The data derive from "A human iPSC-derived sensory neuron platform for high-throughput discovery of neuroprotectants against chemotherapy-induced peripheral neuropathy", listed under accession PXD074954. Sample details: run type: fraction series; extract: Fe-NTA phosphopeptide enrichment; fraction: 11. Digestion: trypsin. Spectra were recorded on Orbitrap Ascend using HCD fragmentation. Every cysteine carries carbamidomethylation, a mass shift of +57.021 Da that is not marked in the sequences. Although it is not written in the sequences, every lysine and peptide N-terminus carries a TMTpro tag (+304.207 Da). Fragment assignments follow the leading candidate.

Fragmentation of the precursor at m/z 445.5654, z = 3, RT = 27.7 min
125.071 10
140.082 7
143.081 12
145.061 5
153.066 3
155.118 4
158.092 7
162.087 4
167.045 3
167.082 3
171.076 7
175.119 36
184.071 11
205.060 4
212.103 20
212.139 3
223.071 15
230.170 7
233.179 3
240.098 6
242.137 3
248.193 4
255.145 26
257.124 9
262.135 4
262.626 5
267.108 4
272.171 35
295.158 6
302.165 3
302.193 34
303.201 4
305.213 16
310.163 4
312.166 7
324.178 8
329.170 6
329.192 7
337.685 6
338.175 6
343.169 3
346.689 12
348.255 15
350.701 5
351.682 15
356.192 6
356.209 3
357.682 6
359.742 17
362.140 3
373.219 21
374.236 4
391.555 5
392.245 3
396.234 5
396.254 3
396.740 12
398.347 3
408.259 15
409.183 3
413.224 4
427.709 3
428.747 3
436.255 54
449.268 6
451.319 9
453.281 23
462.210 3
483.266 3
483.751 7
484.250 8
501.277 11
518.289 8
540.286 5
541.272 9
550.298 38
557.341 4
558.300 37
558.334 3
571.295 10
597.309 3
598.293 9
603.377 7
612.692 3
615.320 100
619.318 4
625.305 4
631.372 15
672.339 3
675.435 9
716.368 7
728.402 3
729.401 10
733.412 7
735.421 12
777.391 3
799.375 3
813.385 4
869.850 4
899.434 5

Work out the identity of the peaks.
615.320 is y6 | 436.255 is b1 | 550.298 is b2 | 558.300 is y5 | 175.119 is y1 | 272.171 is y2 | 255.145 is y2-NH3 | 373.219 is y3 | 305.213 is tag ion | 408.259 is a1 | 143.081 is S(-18.01)T-CO internal | 501.277 is y4 | 184.071 is NS(-18.01) internal | 541.272 is y5-NH3 | 598.293 is y6-NH3 | 484.250 is y4-NH3 | 171.076 is S(-18.01)T internal | 716.368 is y7 | 158.092 is y1-NH3 | 356.192 is y3-NH3 | 540.286 is y5-H2O | 899.434 is y9 | 619.318 is b3 | 483.266 is y4-H2O | 597.309 is y6-H2O | 777.391 is b5 | 153.066 is S(-18.01)T-H2O internal | 242.137 is y4-H2O 2+

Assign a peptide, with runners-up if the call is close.
MNS(-18.01)TGGQTPR
Posterior probability: 90%

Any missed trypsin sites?
No site was missed.

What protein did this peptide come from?
Protein IWS1 homolog (IWS1, Q96ST2), residues 718 to 727.